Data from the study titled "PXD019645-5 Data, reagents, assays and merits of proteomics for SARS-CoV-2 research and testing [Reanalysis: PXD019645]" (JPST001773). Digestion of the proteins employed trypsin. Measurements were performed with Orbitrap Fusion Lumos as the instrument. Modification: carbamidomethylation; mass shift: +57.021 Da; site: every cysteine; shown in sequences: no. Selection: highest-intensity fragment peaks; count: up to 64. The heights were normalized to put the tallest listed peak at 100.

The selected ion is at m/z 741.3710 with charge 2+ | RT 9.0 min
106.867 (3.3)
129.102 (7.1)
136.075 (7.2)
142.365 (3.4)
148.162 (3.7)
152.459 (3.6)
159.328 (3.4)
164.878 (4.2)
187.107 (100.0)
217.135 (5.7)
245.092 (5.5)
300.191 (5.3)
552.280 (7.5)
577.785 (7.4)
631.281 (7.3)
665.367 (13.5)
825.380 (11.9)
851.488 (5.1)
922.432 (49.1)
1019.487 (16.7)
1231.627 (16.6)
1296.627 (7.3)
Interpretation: M[Oxidation]PEKEPPPPYLPA, probability 0.50 or M[Oxidation]PEKEPPPPYIPA, probability 0.50
Observed mass: 1480.727 Da
Explained peaks under the best match:
* 187.107 = y2+
* 300.191 = y3+
* 245.092 = b2+
* 631.281 = b5+
* 825.380 = b7+
* 922.432 = b8+
* 1019.487 = b9+
* 1231.627 = b11-CH4SO+
* 552.280 = internal PPPPY
* 665.367 = internal PPPPYL
* 136.075 = Imm-Y